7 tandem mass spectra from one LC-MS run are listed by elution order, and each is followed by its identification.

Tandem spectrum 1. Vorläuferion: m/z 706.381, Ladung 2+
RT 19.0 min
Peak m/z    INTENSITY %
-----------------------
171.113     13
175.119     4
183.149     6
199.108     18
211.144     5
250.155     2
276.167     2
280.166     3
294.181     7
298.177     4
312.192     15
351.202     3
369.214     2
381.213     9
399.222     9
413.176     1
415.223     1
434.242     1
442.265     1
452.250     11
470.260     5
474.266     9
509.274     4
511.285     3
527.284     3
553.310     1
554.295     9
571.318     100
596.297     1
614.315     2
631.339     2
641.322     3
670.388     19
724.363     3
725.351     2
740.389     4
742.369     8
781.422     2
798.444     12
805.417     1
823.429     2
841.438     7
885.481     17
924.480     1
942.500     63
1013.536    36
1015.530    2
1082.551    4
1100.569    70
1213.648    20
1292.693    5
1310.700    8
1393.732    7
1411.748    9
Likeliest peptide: TPLSAGSQVPPTTR
Assignment confidence: 99%
Protein match: Carbohydrate binding domain cbm49 protein (ACA1_245650, L8GK98)
Species: Acanthamoeba castellanii
Neutral mass: 1410.747 Da
Matched peaks:
mz,ion
175.119,y1
276.167,y2
474.266,y4
571.318,y5
670.388,y6
798.444,y7
885.481,y8
942.500,y9
1013.536,y10
1100.569,y11
1213.648,y12
1310.700,y13
199.108,b2
312.192,b3
399.222,b4
470.260,b5
527.284,b6
614.315,b7
742.369,b8
841.438,b9
553.310,y5-H2O
554.295,y5-NH3
781.422,y7-NH3
434.242,y8-H2O^2+
1082.551,y11-H2O
1292.693,y13-H2O
294.181,b3-H2O
381.213,b4-H2O
452.250,b5-H2O
509.274,b6-H2O
596.297,b7-H2O
724.363,b8-H2O
725.351,b8-NH3
823.429,b9-H2O
171.113,a2
442.265,a5
1411.748,precursor
183.149,internal PL-CO
211.144,internal PL
280.166,internal PLS-H2O
298.177,internal PLS
369.214,internal PLSA

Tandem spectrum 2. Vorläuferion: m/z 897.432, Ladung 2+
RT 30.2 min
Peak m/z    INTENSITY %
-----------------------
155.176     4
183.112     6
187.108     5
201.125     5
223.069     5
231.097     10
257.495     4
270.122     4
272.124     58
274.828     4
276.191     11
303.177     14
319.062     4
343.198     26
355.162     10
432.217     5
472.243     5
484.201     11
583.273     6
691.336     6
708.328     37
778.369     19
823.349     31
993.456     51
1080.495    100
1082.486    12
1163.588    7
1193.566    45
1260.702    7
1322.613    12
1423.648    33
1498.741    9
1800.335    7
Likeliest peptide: VGDVTELSGIDFEEAGR
Assignment confidence: 99%
Protein match: Choice-of-anchor A domain-containing protein (ACA1_133400, L8H3L4)
Species: Acanthamoeba castellanii
Neutral mass: 1792.849 Da
Matched peaks:
mz,ion
303.177,y3
432.217,y4
708.328,y6
823.349,y7
993.456,y9
1080.495,y10
1193.566,y11
1322.613,y12
1423.648,y13
272.124,b3
472.243,b5
583.273,b6-H2O
231.097,internal TE

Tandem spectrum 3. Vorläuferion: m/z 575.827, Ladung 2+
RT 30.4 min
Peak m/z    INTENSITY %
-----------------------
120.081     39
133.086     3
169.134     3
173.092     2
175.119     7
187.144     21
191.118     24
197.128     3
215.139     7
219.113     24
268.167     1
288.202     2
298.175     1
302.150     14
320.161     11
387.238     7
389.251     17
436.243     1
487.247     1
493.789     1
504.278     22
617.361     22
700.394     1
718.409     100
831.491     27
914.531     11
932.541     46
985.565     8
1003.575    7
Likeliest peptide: FATITLDTLR
Assignment confidence: 99%
Protein match: NHL repeatcontaining protein (ACA1_366130, L8GLW2)
Species: Acanthamoeba castellanii
Neutral mass: 1149.639 Da
Matched peaks:
mz,ion
175.119,y1
288.202,y2
389.251,y3
504.278,y4
617.361,y5
718.409,y6
831.491,y7
932.541,y8
1003.575,y9
219.113,b2
320.161,b3
487.247,y4-NH3
700.394,y6-H2O
914.531,y8-H2O
985.565,y9-H2O
302.150,b3-H2O
191.118,a2
173.092,internal AT
187.144,internal TI-CO
197.128,internal TI-H2O
215.139,internal TI
120.081,immonium F

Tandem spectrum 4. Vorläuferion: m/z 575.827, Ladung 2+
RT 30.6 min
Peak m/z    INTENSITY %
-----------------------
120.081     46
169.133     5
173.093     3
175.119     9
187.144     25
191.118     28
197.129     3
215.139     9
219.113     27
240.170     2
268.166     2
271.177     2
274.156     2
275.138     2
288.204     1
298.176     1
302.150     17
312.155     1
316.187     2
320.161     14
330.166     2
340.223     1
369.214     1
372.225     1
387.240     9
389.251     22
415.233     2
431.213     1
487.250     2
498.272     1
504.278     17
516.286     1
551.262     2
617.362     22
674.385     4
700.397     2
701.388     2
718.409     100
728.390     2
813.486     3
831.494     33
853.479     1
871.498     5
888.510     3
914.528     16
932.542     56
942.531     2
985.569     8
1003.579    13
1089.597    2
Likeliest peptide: FATITLDTLR
Assignment confidence: 99%
Protein match: NHL repeatcontaining protein (ACA1_366130, L8GLW2)
Species: Acanthamoeba castellanii
Neutral mass: 1149.639 Da
Matched peaks:
mz,ion
175.119,y1
288.204,y2
389.251,y3
504.278,y4
617.362,y5
718.409,y6
831.494,y7
932.542,y8
1003.579,y9
219.113,b2
320.161,b3
271.177,y2-NH3
372.225,y3-NH3
487.250,y4-NH3
700.397,y6-H2O
701.388,y6-NH3
813.486,y7-H2O
914.528,y8-H2O
985.569,y9-H2O
302.150,b3-H2O
415.233,b4-H2O
516.286,b5-H2O
191.118,a2
173.093,internal AT
187.144,internal TI-CO
197.129,internal TI-H2O
215.139,internal TI
298.176,internal TIT-H2O
312.155,internal TLD-H2O
316.187,internal TIT
330.166,internal TLD
431.213,internal TLDT
120.081,immonium F

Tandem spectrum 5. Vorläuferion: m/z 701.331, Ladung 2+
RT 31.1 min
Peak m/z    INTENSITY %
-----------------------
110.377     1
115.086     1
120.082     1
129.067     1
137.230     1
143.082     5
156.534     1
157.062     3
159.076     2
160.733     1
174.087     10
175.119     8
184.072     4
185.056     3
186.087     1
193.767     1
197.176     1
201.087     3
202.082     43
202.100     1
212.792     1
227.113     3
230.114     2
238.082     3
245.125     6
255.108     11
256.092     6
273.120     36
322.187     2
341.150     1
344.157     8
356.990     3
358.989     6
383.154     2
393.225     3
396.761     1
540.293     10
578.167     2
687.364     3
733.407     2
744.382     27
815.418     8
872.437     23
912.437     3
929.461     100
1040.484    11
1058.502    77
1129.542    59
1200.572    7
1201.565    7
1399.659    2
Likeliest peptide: NSAAEGGAGFFAFR
Assignment confidence: 99%
Protein match: Right handed beta helix domain-containing protein (ACA1_153260, L8HFV3)
Species: Acanthamoeba castellanii
Neutral mass: 1400.647 Da
Matched peaks:
mz,ion
175.119,y1
322.187,y2
393.225,y3
540.293,y4
687.364,y5
744.382,y6
815.418,y7
872.437,y8
929.461,y9
1058.502,y10
1129.542,y11
1200.572,y12
202.082,b2
273.120,b3
344.157,b4
912.437,y9-NH3
184.072,b2-H2O
185.056,b2-NH3
255.108,b3-H2O
256.092,b3-NH3
174.087,a2
245.125,a3
115.086,internal AA-CO
129.067,internal GA
143.082,internal AA
159.076,internal SA
186.087,internal GGA
201.087,internal AE
230.114,internal SAA
120.082,immonium F
1201.565,y12 isotope

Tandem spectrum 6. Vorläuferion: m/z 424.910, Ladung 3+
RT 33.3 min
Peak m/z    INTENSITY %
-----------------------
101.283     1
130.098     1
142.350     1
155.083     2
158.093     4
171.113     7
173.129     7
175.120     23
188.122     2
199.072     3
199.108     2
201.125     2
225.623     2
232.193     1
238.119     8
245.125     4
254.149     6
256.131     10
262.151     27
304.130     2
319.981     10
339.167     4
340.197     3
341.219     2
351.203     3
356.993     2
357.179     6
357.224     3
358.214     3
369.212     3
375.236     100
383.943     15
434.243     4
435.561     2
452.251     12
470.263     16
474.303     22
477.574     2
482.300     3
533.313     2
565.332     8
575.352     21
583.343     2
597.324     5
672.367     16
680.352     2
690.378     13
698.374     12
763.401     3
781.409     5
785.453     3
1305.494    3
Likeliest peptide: TPGTLLDTVLSR
Assignment confidence: 99%
Neutral mass: 1271.708 Da
Matched peaks:
mz,ion
175.120,y1
262.151,y2
375.236,y3
188.122,y3^2+
474.303,y4
575.352,y5
690.378,y6
199.108,b2
256.131,b3
357.179,b4
470.263,b5
583.343,b6
698.374,b7
158.093,y1-NH3
245.125,y2-NH3
357.224,y3-H2O
358.214,y3-NH3
672.367,y6-H2O
785.453,y7-H2O
238.119,b3-H2O
339.167,b4-H2O
452.251,b5-H2O
565.332,b6-H2O
781.409,b8-H2O
171.113,a2
155.083,internal PG
173.129,internal TV-CO
201.125,internal TV
369.212,internal PGTL
482.300,internal PGTLL
597.324,internal PGTLLD

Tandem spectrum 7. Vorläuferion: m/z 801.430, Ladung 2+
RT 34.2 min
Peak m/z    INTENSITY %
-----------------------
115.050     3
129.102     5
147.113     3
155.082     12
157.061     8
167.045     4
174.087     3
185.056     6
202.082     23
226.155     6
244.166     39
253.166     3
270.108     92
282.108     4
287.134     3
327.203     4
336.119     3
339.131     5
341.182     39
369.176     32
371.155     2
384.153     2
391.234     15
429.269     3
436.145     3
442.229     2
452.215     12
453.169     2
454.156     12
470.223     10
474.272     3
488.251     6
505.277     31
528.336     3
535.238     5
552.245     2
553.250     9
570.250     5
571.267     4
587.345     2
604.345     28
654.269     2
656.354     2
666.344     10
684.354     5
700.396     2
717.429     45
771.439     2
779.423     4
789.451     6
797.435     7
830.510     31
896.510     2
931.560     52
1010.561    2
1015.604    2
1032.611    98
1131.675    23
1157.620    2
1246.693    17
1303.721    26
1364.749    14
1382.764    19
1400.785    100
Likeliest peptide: SNPGDVTTILVNFPK
Assignment confidence: 99%
Protein match: Twinarginine translocation pathway protein, putative (ACA1_068450, L8HFQ2)
Species: Acanthamoeba castellanii
Neutral mass: 1600.845 Da
Matched peaks:
mz,ion
147.113,y1
244.166,y2
391.234,y3
505.277,y4
604.345,y5
717.429,y6
830.510,y7
931.560,y8
1032.611,y9
1131.675,y10
1246.693,y11
1303.721,y12
1400.785,y13
202.082,b2
570.250,b6
129.102,y1-H2O
226.155,y2-H2O
488.251,y4-NH3
700.396,y6-NH3
1382.764,y13-H2O
185.056,b2-NH3
282.108,b3-NH3
339.131,b4-NH3
453.169,b5-H2O
454.156,b5-NH3
552.245,b6-H2O
654.269,b7-NH3
174.087,a2
155.082,internal PG
270.108,internal PGD
327.203,internal LVN
369.176,internal PGDV
384.153,internal NPGD
429.269,internal TTIL
470.223,internal PGDVT
474.272,internal LVNF
571.267,internal PGDVTT

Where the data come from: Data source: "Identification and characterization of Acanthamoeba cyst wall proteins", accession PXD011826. Source species: Acanthamoeba castellanii str. Neff. Cysts bead-beaten, cyst walls purified on Percoll gradient and membrane filtration, reduced, alkylated, trypsin or chymotrypsin digestion; C18 nanoUPLC, 2-40% ACN gradient 40 or 90 min, Q Exactive or Q Exactive HF, data-dependent. Conditions of this sample: strain: Neff; material: purified mature cyst walls. The digestion used trypsin.